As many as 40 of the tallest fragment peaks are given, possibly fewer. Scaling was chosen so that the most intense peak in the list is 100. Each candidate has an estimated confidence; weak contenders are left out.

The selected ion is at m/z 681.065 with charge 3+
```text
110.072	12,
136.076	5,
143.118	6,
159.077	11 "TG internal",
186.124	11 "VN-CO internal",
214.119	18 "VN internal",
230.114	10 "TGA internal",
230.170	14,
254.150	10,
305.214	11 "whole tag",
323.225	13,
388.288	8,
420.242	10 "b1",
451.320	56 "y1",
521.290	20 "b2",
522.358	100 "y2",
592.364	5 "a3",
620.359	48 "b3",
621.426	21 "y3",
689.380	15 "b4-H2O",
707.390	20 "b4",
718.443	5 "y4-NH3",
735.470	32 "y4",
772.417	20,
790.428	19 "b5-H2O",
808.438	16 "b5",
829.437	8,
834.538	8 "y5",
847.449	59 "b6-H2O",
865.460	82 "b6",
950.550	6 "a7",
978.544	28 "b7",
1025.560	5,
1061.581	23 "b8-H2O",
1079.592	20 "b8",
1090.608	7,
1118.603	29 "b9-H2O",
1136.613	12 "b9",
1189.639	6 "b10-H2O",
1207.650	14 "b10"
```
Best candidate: [+304.2071]-DTVSTGLTGAVNVAK[+304.2071]
ID confidence: 99%
Modified residues: a TMTpro tag on the N-terminus and a TMTpro tag on K15
Chemical formula: C76[13C]14H155N19[15N]4O29
Bonds covered: 14 of 14
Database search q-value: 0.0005
From protein: Perilipin-4 (PLIN4, Q96Q06)
Protein's organism: Homo sapiens
Observed mass: 2040.173 Da

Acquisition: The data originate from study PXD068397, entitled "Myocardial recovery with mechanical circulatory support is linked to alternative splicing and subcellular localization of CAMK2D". The sample was obtained from Homo sapiens. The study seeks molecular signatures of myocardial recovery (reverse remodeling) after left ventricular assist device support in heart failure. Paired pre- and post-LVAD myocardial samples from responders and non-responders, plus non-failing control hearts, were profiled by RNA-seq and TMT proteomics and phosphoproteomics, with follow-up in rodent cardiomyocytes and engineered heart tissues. Proteins were proteolysed with trypsin. Tandem mass spectra were obtained on Q Exactive HF-X. The software merged each recognised isotope cluster into one peak at charge 1.